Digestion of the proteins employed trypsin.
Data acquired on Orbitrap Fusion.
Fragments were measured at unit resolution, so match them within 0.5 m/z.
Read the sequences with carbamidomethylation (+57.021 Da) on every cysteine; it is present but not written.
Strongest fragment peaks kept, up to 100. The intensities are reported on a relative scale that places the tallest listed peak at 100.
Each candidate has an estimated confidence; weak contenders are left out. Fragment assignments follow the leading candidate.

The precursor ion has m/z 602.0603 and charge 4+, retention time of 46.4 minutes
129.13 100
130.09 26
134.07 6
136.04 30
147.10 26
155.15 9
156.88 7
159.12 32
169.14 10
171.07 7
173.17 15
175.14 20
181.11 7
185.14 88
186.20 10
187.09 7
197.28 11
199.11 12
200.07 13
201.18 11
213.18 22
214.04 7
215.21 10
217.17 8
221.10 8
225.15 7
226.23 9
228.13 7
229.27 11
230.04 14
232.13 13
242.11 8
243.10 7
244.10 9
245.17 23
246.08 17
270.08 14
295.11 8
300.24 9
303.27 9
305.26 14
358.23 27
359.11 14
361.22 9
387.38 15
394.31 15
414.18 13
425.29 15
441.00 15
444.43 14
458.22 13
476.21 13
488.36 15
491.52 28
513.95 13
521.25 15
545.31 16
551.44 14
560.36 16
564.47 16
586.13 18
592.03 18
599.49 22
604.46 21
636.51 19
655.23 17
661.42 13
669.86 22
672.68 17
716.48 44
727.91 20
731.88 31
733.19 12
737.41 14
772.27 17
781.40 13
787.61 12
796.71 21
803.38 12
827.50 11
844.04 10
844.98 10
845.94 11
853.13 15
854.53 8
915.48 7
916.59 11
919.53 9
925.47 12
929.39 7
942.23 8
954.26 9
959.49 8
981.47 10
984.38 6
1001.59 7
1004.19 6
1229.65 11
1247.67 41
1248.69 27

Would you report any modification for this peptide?
Negative.

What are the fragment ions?
y1 147.10, y4 488.36, y6 716.48, y8 915.48, y14(2+) 803.38, y17(2+) 981.47, b14(2+) 781.40, b17(2+) 959.49, y1-H2O 129.13, y2-H2O 228.13, a2 173.17, b8(2+) or b4 444.43, immonium Y 136.04

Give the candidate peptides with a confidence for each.
AEKDLDKSTHTYTAQIDELVK
Assignment confidence: confident
Close rivals: nothing close